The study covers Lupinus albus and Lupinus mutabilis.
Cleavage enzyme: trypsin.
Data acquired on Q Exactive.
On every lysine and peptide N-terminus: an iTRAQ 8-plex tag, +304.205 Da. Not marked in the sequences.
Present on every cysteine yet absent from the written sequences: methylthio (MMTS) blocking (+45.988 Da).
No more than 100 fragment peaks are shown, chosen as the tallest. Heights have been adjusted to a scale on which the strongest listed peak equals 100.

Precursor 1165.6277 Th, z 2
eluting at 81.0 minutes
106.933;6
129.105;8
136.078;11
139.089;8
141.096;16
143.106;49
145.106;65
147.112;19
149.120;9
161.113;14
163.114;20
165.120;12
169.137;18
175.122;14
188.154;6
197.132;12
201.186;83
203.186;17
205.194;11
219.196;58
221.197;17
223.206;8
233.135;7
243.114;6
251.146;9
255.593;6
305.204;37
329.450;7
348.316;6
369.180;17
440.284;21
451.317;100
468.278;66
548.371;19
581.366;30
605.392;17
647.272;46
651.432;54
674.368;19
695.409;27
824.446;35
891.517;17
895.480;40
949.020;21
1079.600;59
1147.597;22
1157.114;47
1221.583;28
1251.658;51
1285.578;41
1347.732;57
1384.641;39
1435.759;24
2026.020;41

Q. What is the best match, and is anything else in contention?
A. YLNEAALGNANEDSIK [0.90]

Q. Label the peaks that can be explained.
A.
mz,ion
136.078,immonium Y
440.284,a(1)
451.317,y(1)
468.278,b(1)
581.366,b(2)
651.432,y(3)
674.368,y(10)-NH3++
695.409,b(3)
824.446,b(4)
895.480,b(5)
1079.600,b(7)
1157.114,parent-NH3++
1251.658,y(9)
1347.732,y(10)-NH3
1435.759,b(11)

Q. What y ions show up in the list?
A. y1, y3 and y9.

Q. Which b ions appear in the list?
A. b1, b2, b3, b4, b5, b7 and b11.